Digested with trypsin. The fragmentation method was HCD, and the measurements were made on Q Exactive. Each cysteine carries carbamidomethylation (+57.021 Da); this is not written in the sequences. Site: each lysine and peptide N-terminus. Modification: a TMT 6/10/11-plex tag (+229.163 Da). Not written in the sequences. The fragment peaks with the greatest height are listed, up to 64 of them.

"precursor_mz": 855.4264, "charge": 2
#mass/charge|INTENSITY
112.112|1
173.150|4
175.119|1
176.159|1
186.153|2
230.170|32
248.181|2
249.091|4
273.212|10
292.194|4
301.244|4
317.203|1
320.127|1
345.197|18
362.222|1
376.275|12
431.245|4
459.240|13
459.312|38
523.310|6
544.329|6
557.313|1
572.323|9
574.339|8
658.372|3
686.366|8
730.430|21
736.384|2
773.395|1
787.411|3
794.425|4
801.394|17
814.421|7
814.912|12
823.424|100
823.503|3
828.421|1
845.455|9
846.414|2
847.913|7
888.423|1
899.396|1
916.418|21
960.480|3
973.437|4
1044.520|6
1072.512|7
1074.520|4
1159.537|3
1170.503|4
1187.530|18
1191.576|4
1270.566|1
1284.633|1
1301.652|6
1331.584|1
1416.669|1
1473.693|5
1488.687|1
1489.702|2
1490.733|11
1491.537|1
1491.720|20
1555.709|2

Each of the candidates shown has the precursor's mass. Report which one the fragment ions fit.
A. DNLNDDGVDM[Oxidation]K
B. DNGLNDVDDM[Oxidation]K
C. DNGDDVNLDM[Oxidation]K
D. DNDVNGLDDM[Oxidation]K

(A)
Match counts for b and y ions: 12 for A, 6 for B, 6 for C and 6 for D.

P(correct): 0.99
Fragment matches: 230.170 (intact tag) | 317.203 (a1) | 345.197 (b1) | 376.275 (y1) | 431.245 (a2) | 459.240 (b2) | 459.312 (y2-CH4SO) | 523.310 (y2) | 544.329 (a3) | 572.323 (b3) | 574.339 (y3-CH4SO) | 658.372 (a4) | 686.366 (b4) | 730.430 (y5-CH4SO) | 773.395 (a5) | 794.425 (y5) | 801.394 (b5) | 823.424 (precursor-CH4SO 2+) | 845.455 (y6-CH4SO) | 846.414 (precursor-H2O 2+) | 888.423 (a6) | 899.396 (b6-NH3) | 916.418 (b6) | 960.480 (y7-CH4SO) | 973.437 (b7) | 1044.520 (a8) | 1072.512 (b8) | 1074.520 (y8-CH4SO) | 1159.537 (a9) | 1170.503 (b9-NH3) | 1187.530 (b9) | 1270.566 (b10-CH4SO) | 1301.652 (y10-CH4SO)